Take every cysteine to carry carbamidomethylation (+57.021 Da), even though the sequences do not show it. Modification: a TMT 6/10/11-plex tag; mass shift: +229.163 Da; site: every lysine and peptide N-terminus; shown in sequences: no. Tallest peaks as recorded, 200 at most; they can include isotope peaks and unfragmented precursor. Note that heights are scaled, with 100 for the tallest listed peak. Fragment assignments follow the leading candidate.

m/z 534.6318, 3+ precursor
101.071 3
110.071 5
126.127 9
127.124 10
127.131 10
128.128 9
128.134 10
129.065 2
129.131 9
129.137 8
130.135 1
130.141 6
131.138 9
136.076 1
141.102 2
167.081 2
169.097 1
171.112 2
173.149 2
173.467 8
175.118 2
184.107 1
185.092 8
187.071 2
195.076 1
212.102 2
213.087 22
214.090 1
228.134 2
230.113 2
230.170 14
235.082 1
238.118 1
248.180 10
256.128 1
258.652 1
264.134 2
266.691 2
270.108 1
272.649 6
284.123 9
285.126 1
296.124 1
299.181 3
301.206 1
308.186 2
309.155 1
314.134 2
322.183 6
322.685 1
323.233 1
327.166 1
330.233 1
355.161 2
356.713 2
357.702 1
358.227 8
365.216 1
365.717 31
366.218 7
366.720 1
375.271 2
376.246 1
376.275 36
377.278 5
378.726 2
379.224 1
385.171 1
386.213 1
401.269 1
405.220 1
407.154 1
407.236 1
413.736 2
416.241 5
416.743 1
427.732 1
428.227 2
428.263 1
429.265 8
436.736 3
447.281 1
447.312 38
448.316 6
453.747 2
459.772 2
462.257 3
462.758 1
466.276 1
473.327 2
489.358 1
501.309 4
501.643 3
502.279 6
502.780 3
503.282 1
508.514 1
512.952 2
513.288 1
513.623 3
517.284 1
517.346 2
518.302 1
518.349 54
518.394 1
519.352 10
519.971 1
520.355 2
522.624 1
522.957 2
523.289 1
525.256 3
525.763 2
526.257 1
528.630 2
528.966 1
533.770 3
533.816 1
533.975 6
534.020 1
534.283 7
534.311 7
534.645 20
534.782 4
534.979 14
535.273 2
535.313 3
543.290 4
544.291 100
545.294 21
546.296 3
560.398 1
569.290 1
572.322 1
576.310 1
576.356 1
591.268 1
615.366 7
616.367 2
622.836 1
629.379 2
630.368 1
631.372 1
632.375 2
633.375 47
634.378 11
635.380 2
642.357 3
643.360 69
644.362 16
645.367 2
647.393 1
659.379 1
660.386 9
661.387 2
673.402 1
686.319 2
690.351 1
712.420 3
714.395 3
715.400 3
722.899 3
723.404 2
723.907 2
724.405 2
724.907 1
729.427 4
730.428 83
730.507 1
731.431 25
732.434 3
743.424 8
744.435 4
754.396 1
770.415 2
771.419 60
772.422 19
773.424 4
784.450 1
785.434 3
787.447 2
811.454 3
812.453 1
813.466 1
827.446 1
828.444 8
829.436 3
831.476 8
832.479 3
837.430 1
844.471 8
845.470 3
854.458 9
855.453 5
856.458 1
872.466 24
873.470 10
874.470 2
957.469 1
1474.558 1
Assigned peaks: 101.071 Imm-Q | 126.127 reporter | 127.124 reporter | 127.131 reporter | 128.128 reporter | 128.134 reporter | 129.131 reporter | 129.137 reporter | 130.135 reporter | 130.141 reporter | 131.138 reporter | 185.092 internal-PD-CO | 187.071 internal-AD | 212.102 internal-QT-H2O | 213.087 internal-PD | 214.090 internal-PD isotope | 228.134 internal-VQ | 230.113 internal-QT | 230.170 intact tag | 284.123 internal-PDA | 285.126 internal-PDA isotope | 296.124 internal-TPD-H2O | 308.186 y4-H2O++ | 309.155 internal-QTP-H2O | 314.134 internal-TPD | 327.166 internal-QTP | 330.233 a1+ | 355.161 internal-PDAA | 356.713 y5-H2O++ | 358.227 b1+ | 365.717 y5++ | 366.218 y5++ isotope | 366.720 y5++ 2nd isotope | 376.275 y1+ | 377.278 y1+ isotope | 385.171 internal-TPDA | 401.269 a2+ | 407.236 y6-H2O++ | 416.241 y6++ | 416.743 y6++ isotope | 429.265 b2+ | 447.312 y2+ | 448.316 y2+ isotope | 518.349 y3+ | 519.352 y3+ isotope | 520.355 y3+ 2nd isotope | 528.630 p-H2O+++ | 528.966 p-H2O+++ isotope | 544.291 b3+ | 545.294 b3+ isotope | 546.296 b3+ 2nd isotope | 615.366 y4-H2O+ | 616.367 y4-H2O+ isotope | 622.836 y10++ | 633.375 y4+ | 634.378 y4+ isotope | 635.380 y4+ 2nd isotope | 643.360 b4+ | 644.362 b4+ isotope | 645.367 b4+ 2nd isotope | 712.420 y5-H2O+ | 730.428 y5+ | 731.431 y5+ isotope | 732.434 y5+ 2nd isotope | 743.424 a5+ | 754.396 b5-NH3+ | 771.419 b5+ | 772.422 b5+ isotope | 773.424 b5+ 2nd isotope | 813.466 y6-H2O+ | 831.476 y6+ | 832.479 y6+ isotope | 844.471 a6+ | 845.470 a6+ isotope | 854.458 b6-H2O+ | 872.466 b6+ | 873.470 b6+ isotope | 874.470 b6+ 2nd isotope
Best candidate: QADVQTPDAAK
Match confidence: very strong, 99%
Error: -5.6 ppm
Cleavages seen: 10 of 10

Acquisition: Sample from Thermochaetoides thermophila. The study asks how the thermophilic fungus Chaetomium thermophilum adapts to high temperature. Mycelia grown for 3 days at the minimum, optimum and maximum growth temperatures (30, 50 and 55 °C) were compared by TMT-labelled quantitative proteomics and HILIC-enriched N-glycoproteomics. Mycelium ground in liquid nitrogen, phenol extraction, trypsin digestion, TMT-10plex labelling, high-pH reversed-phase fractionation; HILIC glycopeptide enrichment with PNGase F deglycosylation; nanoLC-MS/MS data-dependent acquisition on Orbitrap. The digestion used trypsin. The measurements used Q Exactive Plus as the mass spectrometer and HCD for fragmentation.